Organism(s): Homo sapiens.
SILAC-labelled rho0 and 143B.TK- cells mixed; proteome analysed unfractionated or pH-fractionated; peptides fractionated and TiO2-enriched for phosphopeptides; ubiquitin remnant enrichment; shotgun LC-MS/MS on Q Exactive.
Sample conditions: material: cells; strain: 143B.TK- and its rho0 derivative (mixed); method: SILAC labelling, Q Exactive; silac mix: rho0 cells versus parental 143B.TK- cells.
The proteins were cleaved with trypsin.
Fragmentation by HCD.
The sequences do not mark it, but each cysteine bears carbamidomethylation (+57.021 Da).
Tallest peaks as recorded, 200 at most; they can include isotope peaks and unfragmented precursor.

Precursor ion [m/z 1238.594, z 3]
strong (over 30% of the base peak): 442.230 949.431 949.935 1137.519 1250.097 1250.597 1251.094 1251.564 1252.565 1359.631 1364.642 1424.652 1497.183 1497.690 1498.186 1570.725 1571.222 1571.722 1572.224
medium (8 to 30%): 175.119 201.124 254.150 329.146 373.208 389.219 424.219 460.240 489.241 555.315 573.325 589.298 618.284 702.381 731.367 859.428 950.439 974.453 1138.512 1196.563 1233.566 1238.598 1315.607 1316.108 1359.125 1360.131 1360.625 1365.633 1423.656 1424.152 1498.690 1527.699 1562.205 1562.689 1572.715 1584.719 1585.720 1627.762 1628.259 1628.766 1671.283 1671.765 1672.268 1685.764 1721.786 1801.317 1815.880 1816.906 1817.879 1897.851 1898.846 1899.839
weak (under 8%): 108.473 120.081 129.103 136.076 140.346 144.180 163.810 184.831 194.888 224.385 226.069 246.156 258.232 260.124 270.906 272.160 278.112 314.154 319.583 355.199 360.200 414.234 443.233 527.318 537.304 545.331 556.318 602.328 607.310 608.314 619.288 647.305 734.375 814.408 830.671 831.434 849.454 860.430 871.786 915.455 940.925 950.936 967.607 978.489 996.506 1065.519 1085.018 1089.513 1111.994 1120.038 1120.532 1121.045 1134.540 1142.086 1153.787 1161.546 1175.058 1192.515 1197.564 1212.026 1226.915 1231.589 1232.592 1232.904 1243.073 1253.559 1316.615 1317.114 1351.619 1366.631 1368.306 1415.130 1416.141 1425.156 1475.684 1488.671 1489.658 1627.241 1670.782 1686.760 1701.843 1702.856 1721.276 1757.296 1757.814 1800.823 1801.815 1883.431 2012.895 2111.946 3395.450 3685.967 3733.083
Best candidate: ISATSIFFESMPYKVNPDTGYINYDQLEENAR with an M+1 precursor [high, 90%]
Modifications: none
Elemental formula: C166H246N40O55S
Order not shown by the fragments: I1-S2, P12-Y13, K14-V15
Explained peaks: imm. F = 120.081, imm. Y = 136.076, y1 = 175.119, b2 = 201.124, y2 = 246.156, b3-H2O = 254.150, internal-SAT = 260.124, b3 = 272.160, internal-NY = 278.112, b4-H2O = 355.199, y3 = 360.200, b4 = 373.208, internal-PYK = 389.219, b5-H2O = 442.230, b5-H2O iso1 = 443.233, b5 = 460.240, y4 = 489.241, a6 = 545.331, b6-H2O = 555.315, b6-H2O iso1 = 556.318, b6 = 573.325, internal-PYKVN = 602.328, y5 = 618.284, y5 iso1 = 619.288, internal-PDTGYI = 647.305, b7-H2O = 702.381, y6 = 731.367, b8-H2O = 849.454, y7 = 859.428, y7 iso1 = 860.430, y16-NH3^2 = 940.925, y16^2 = 949.431, y16^2 iso1 = 949.935, y16^2 iso2 = 950.439, y16^2 iso3 = 950.936, y8 = 974.453, b9-H2O = 978.489, b9 = 996.506, b10-H2O = 1065.519, b20-NH3^2 = 1085.018, y19^2 = 1120.038, y19^2 iso1 = 1120.532, y9 = 1137.519, y9 iso1 = 1138.512, b21^2 = 1175.058, b11-H2O = 1196.563, b11-H2O iso1 = 1197.564, b22^2 = 1231.589, prec-NH3^3 = 1232.592, y10-H2O = 1233.566, y21^2 = 1250.097, y21^2 iso1 = 1250.597, y21^2 iso2 = 1251.094, y10 = 1251.564, y10 iso1 = 1252.565, y10 iso2 = 1253.559, y22^2 = 1315.607, y22^2 iso1 = 1316.108, y22^2 iso2 = 1316.615, y22^2 iso3 = 1317.114, y23^2 = 1359.125, y23^2 iso1 = 1359.631, y23^2 iso2 = 1360.131, y23^2 iso3 = 1360.625, y11 = 1364.642, y24-NH3^2 = 1415.130, y24^2 = 1423.656, y24^2 iso1 = 1424.152, y24^2 iso2 = 1424.652, y24^2 iso3 = 1425.156, y25-NH3^2 = 1488.671, y25^2 = 1497.183, y25^2 iso1 = 1497.690, y25^2 iso2 = 1498.186, y25^2 iso3 = 1498.690, y12 = 1527.699, y26-NH3^2 = 1562.205, y26^2 = 1570.725, y26^2 iso1 = 1571.222, y26^2 iso2 = 1571.722, y26^2 iso3 = 1572.224, y13 = 1584.719, y13 iso1 = 1585.720, y27^2 = 1627.241, y28^2 = 1670.782, y28^2 iso1 = 1671.283, y14 = 1685.764, y14 iso1 = 1686.760, b15 = 1701.843, b15 iso1 = 1702.856, y29^2 = 1721.276, y29^2 iso1 = 1721.786, y15 = 1800.823, y15 iso1 = 1801.815, b16 = 1815.880, y16 = 1897.851, y16 iso1 = 1898.846, y16 iso2 = 1899.839